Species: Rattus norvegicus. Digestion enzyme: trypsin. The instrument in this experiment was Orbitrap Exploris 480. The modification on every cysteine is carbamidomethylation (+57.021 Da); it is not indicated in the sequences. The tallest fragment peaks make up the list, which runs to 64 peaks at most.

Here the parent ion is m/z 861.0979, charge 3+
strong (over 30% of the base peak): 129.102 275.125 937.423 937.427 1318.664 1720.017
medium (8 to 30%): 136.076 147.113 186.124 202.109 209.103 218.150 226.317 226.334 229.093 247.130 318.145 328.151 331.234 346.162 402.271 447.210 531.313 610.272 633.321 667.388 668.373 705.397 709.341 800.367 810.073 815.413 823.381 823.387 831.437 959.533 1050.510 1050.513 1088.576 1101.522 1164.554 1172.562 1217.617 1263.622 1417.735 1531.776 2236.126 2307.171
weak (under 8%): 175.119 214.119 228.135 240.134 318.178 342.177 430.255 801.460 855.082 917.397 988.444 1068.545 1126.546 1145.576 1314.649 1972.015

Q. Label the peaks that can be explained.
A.
ion	m/z
y1-18	129.102
imm. Y	136.076
y1	147.113
int(VN-28)	186.124
int(HA)	209.103
int(VN)	214.119
y2	218.150
int(NL)	228.135
int(NN)	229.093
a2	247.130
b2	275.125
b3-18	328.151
y3	331.234
int(NNL)	342.177
b3	346.162
y4	402.271
b4	447.210
y5	531.313
b5	610.272
y6	668.373
b6	709.341
y21^3	815.413
b7	823.387
y7	831.437
b8	937.427
y8	959.533
b9	1050.513
y9	1088.576
y20-17^2	1145.576
b10	1164.554
y10	1217.617
b11	1263.622
y11	1318.664
y12	1417.735
y13	1531.776
y17	1972.015
y19	2236.126
y20	2307.171

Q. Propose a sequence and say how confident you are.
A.
  HHATYVNNLNVTEEKYHEALAK	0.99